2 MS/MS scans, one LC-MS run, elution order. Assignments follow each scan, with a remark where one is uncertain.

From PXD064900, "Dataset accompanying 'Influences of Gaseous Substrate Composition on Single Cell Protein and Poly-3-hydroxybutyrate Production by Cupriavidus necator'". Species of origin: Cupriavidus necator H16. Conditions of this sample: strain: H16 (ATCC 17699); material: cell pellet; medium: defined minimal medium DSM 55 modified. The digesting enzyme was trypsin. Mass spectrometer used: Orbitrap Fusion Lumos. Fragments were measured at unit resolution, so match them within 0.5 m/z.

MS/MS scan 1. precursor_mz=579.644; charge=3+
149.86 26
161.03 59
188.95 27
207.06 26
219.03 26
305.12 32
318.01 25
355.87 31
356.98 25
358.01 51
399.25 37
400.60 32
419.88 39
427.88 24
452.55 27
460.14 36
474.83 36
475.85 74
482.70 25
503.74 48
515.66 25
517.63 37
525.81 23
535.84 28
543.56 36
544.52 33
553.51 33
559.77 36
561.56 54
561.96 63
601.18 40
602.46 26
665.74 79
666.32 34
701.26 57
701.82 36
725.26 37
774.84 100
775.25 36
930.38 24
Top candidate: TSFAEGVDNAKKALSAK
Confidence: likely, 75%
Measured neutral mass: 1735.910 Da
Fragment assignments:
y15++	774.84
y13++	665.74
a2+	161.03
y14++	701.26
y12++	601.18
y3+	305.12
b2+	188.95
b3-H2O+	318.01
y9+	930.38

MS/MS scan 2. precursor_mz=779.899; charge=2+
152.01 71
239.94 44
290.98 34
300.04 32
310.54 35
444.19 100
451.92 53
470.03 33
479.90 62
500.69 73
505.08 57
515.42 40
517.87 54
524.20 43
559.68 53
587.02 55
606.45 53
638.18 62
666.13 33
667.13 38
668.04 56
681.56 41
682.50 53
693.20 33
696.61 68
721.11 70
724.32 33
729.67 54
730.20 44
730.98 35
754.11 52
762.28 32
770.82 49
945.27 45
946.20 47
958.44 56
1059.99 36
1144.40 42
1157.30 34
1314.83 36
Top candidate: ASVQQQYFYPISK
Confidence: long shot, 35%
Measured neutral mass: 1557.783 Da
Fragment assignments:
y4+	444.19
p-H2O++	770.82